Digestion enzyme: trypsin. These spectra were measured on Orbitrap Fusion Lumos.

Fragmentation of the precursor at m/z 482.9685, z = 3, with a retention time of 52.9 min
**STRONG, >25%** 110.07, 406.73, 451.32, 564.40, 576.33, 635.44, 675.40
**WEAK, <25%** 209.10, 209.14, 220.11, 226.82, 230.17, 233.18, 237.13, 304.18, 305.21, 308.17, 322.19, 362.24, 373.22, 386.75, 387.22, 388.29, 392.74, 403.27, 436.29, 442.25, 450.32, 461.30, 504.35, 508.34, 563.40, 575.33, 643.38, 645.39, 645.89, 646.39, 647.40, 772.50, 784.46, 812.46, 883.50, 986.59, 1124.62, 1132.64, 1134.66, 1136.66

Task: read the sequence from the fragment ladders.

Charge 3+ and m/z 482.9685 put the neutral mass of the precursor at 1445.884 Da.

y ions, from the C-terminus, starting at water plus a proton (19.018):
y1 451.32: +432.30 = K(+304.21)
y2 564.40: +113.08 = L/I
y3 635.44: +71.04 = A
y4 772.50: +137.06 = H
y6 986.59: +214.09 = maybe D + V; order not shown
MH+ - last y ion: 460.30 = maybe R, or G + V, after taking off the terminal +304.21; order not shown

b series | from N-terminus | start H+ (1.007):
b1 362.24: +361.23 = G with the terminal +304.21
b2 461.30: +99.06 = V
b3 576.33: +115.03 = D
b4 675.40: +99.07 = V
b5 812.46: +137.06 = H
b6 883.50: +71.04 = A
Remaining mass between the last b ion and MH+ - H2O: 545.38 = maybe K(+304.21) + L/I; order not shown

The spectrum is assigned to (+304.21)-GVDVHALK(+304.21), calculated mass 1445.885 Da. These steps cannot tell L from I.

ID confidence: 99%
Labelled peaks:
  110.07 immonium H
  209.10 internal HA
  209.14 internal VH-CO
  237.13 internal VH
  305.21 cleaved tag
  308.17 internal VHA
  322.19 internal HAL
  362.24 b1
  386.75 y4^2+
  406.73 b5^2+
  436.29 y5^2+
  442.25 b6^2+
  451.32 y1
  461.30 b2
  564.40 y2
  576.33 b3
  635.44 y3
  647.40 a4
  675.40 b4
  772.50 y4
  784.46 a5
  812.46 b5
  883.50 b6
  986.59 y6